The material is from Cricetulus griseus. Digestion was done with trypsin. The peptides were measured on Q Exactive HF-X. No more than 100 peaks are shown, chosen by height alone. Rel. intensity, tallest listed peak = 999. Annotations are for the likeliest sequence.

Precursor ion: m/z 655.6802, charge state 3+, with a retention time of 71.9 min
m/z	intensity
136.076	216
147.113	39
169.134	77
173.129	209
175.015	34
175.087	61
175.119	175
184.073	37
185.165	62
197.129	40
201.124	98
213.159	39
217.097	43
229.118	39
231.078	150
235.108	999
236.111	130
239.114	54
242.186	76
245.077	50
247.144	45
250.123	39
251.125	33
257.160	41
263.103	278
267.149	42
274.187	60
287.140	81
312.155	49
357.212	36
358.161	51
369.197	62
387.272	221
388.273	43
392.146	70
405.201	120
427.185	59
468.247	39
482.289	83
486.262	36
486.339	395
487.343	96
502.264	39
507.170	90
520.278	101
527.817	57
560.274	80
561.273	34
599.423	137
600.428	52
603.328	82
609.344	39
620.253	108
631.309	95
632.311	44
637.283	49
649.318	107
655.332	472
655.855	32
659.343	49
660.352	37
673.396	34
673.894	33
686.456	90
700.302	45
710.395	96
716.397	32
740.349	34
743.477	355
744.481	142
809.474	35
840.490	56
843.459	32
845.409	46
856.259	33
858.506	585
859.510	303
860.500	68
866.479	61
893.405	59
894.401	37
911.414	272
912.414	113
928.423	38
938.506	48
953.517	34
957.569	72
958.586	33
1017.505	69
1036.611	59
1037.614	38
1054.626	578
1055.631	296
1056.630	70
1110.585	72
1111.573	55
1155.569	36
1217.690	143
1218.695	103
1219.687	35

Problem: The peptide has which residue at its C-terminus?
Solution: Arginine, R.

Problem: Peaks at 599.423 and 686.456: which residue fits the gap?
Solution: Delta = 87.033; match: serine (S) (residue mass 87.032).

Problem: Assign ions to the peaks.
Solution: {"175.119": "y1 +R", "274.187": "y2 +V", "387.272": "y3 +I", "486.339": "y4 +V", "599.423": "y5 +L", "686.456": "y6 +S", "743.477": "y7 +G", "858.506": "y8 +N[Deamidated]", "957.569": "y9 +V", "1054.626": "y10 +P", "527.817": "y10 2+", "1217.690": "y11 +Y", "609.344": "y11 2+", "673.396": "y12 2+ +K", "263.103": "b2 +DF", "392.146": "b3 +E", "507.170": "b4 +D", "620.253": "b5 +L", "911.414": "b7 +KY", "740.349": "b13 2+", "257.160": "y2-NH3", "840.490": "y8-H2O", "1036.611": "y10-H2O", "843.459": "y15-NH3 2+", "893.405": "b7-H2O", "235.108": "a2", "169.134": "int PV-CO", "173.129": "int SL-CO", "185.165": "int LV-CO", "197.129": "int PV", "201.124": "int SL", "213.159": "int LV", "229.118": "int DL", "242.186": "int LK", "245.077": "int ED", "312.155": "int PVN[Deamidated]", "357.212": "int DLK", "358.161": "int EDL", "520.278": "int DLKY", "136.076": "Y immonium", "236.111": "a2 iso1", "388.273": "y3 iso1", "487.343": "y4 iso1", "600.428": "y5 iso1", "673.894": "y12 2+ iso1", "744.481": "y7 iso1", "859.510": "y8 iso1", "894.401": "b7-H2O iso1", "912.414": "b7 iso1", "1037.614": "y10-H2O iso1", "1055.631": "y10 iso1", "1056.630": "y10 iso2", "1218.695": "y11 iso1"}

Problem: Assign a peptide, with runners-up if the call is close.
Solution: DFEDLKYPVN[Deamidated]GSLVIVR, secure, 99%

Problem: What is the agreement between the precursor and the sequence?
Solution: Theory gives m/z 655.6824; the error is then -3.4 ppm.

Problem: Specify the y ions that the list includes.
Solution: y1, y2, y3, y4, y5, y6, y7, y8, y9, y10, y11 and y12.

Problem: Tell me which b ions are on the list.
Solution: b2, b3, b4, b5, b7 and b13.

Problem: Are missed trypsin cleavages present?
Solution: The chain stayed uncut after K6, which makes 1.